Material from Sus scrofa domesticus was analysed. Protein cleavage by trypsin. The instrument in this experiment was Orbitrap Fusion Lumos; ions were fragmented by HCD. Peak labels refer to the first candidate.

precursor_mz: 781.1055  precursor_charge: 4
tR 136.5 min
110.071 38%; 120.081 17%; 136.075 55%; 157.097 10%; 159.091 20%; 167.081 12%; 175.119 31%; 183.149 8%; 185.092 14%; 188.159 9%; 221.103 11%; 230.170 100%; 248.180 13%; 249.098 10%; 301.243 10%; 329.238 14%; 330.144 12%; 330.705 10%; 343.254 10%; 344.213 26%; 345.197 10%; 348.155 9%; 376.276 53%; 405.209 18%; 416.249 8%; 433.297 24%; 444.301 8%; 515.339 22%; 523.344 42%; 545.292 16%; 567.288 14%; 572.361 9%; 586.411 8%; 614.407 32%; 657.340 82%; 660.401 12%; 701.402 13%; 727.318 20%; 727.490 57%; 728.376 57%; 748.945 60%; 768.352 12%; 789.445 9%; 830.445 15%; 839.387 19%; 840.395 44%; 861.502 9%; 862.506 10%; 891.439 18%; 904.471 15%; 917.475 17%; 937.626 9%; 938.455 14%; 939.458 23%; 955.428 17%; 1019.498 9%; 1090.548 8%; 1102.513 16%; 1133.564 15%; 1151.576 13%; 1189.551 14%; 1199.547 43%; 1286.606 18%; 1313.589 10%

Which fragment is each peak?
175.12: y1+
567.29: y5+
727.32: y6+
840.40: y7+
955.43: y8+
1199.55: y10+
1313.59: y11+
344.21: b1+
657.34: b4+
728.38: b5+
891.44: b6+
1019.50: b7+
110.07: imm H
120.08: imm F
136.08: imm Y
230.17: tag ion

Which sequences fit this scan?
[TMT6plex]-NPTDAYQLNYDM[Oxidation]HNPFDIC[Carbamidomethyl]AASYR [secure]

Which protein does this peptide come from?
Coatomer subunit alpha (A0A8D1HYW8), residues 1182 to 1205 (shared; other genes: 8).